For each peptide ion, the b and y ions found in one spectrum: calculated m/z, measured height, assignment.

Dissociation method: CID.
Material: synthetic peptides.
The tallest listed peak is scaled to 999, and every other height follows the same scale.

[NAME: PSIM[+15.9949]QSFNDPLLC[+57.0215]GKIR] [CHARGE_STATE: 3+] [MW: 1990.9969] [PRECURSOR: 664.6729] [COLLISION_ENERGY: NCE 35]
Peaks
288.2030|20 y2
298.1761|10 b3
317.1787|10 y5 2+
373.7207|50 y6 2+
416.2980|10 y3
430.2628|20 y7 2+
445.2115|50 b4
473.3195|80 y4
478.7891|999 y8 2+
536.3026|40 y9 2+
573.2701|50 b5
593.3240|50 y10 2+
633.3501|230 y5
710.3743|100 y12 2+
746.4341|210 y6
774.4036|160 y13 2+
807.3705|40 b7
847.9213|230 y14 2+
852.9078|20 b15 2+
859.5182|60 y7
904.4633|160 y15 2+
909.4499|20 b16 2+
921.4135|40 b8
947.9793|100 y16 2+
956.5710|170 y8
1036.4404|350 b9
1071.5979|20 y9
1246.5773|30 b11

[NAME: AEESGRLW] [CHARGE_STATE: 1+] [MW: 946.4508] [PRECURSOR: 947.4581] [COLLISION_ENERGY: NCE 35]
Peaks
318.1812|20 y2
330.1296|20 b3
417.1616|20 b4
474.2823|40 y3
531.3038|40 y4
618.3358|969 y5
630.2842|749 b6
743.3682|320 b7
747.3784|999 y6
876.4210|20 y7

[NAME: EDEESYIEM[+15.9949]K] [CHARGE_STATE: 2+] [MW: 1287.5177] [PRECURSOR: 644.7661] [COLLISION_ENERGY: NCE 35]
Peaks
245.0768|62 b2
294.1482|187 y2
374.1194|125 b3
423.1908|833 y3
458.2101|62 y7 2+
503.1620|104 b4
522.7313|62 y8 2+
536.2748|999 y4
580.2448|125 y9 2+
590.1940|83 b5
699.3382|687 y5
753.2574|83 b6
786.3702|978 y6
866.3414|166 b7
915.4128|229 y7
995.3840|62 b8
1044.4554|146 y8
1142.4194|83 b9

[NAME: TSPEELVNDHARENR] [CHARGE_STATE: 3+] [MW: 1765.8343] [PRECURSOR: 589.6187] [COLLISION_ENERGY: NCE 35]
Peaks
391.7044|34 y6 2+
506.2394|34 y8 2+
555.7736|138 y9 2+
612.3156|69 y10 2+
676.8369|103 y11 2+
741.3582|69 y12 2+
789.8846|999 y13 2+

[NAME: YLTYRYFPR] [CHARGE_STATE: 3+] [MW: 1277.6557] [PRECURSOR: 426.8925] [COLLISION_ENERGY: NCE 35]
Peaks
136.5895|50 y2 2+
272.1717|10 y2
277.1547|100 b2
369.7059|10 y5 2+
451.2376|50 y6 2+
501.7614|999 y7 2+
558.3035|110 y8 2+

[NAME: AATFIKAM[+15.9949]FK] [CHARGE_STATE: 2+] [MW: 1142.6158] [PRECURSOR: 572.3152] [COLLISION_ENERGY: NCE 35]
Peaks
244.1292|80 b3
294.1812|50 y2
377.2200|30 y6 2+
391.1976|100 b4
441.2166|90 y3
450.7542|270 y7 2+
499.2624|30 b9 2+
501.2781|999 y8 2+
504.2816|140 b5
512.2537|330 y4
536.7966|170 y9 2+
632.3766|10 b6
640.3487|470 y5
703.4138|60 b7
753.4327|370 y6
850.4492|80 b8
900.5012|190 y7
997.5176|90 b9
1001.5488|80 y8